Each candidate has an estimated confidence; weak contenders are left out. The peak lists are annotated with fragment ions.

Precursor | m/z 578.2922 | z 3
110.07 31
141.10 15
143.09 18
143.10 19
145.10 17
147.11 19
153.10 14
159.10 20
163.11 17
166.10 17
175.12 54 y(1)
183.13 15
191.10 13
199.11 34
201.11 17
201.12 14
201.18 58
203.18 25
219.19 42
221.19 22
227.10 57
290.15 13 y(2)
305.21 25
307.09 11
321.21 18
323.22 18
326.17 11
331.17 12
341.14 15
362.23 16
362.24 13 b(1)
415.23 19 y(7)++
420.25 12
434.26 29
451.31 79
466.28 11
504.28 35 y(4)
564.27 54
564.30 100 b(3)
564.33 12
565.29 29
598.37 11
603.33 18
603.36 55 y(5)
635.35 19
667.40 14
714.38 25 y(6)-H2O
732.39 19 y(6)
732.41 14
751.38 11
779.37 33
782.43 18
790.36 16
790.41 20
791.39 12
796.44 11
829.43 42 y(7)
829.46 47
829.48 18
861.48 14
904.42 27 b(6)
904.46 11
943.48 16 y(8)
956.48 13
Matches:
  [iTRAQ8plex]-GSDPENPEVTIDR (very strong, 99%)
Modifications: an iTRAQ 8-plex tag on the N-terminus
Chemical formula: C65[13C]7H117N20[15N]O28
Calculated mass: 1731.8582 Da
Precursor error: -2.0 ppm
Explained intensity: 27%
Bond coverage: 9 of 12
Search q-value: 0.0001
Neutral mass: 1731.855 Da
Order not shown by the fragments: S2-D3, P4-E5, T10-I11

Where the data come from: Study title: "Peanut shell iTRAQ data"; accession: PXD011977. This one is from Arachis hypogaea. Proteolytic enzyme: trypsin. The experiment used TripleTOF 5600 as its mass spectrometer.